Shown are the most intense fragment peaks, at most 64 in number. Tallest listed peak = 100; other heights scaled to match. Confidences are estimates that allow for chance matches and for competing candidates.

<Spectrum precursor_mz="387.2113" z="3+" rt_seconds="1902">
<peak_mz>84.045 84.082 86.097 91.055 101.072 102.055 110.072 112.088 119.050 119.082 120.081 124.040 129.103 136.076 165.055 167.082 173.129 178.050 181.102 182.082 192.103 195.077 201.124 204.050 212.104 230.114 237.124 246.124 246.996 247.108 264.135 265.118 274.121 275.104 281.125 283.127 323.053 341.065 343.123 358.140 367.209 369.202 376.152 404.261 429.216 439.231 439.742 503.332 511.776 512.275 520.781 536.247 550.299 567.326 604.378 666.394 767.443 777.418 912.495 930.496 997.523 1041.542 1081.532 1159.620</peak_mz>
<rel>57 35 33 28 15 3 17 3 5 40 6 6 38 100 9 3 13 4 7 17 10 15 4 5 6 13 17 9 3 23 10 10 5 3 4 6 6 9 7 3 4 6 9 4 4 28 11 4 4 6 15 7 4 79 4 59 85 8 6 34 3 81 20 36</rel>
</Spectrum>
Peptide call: TQYTVKRTY - 99%
Modified residues: none
Elemental formula: C52H82N14O16
Calculated monoisotopic mass: 1158.6033 Da
Mass error: +7.5 ppm
Share of listed intensity explained: 60%
Cleavages seen: 7 of 8
Source protein: Interleukin-31 receptor subunit alpha (IL31RA, Q8NI17)
Stretches of unproven order: T1-Q2
Assigned peaks:
182.082 y1 +Y
283.127 y2 +T
439.231 y3 +R
567.326 y4 +K
666.394 y5 +V
767.443 y6 +T
230.114 b2 +TQ
265.118 y2-H2O
550.299 y4-NH3
912.495 y7-H2O
1041.542 y8-NH3
520.781 y8-H2O^2
212.104 b2-H2O
376.152 b3-NH3
1159.620 precursor
173.129 int. TV-CO
201.124 int. TV
84.045 Q-NH3 immonium
84.082 K-NH3 immonium
101.072 Q immonium
112.088 R-NH3 immonium
136.076 Y immonium

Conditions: The sample was prepared from Homo sapiens. Sample conditions: extract: MHC class I immunoprecipitated peptides. No protease step here; the peptides were measured undigested. Acquisition was done on orbitrap.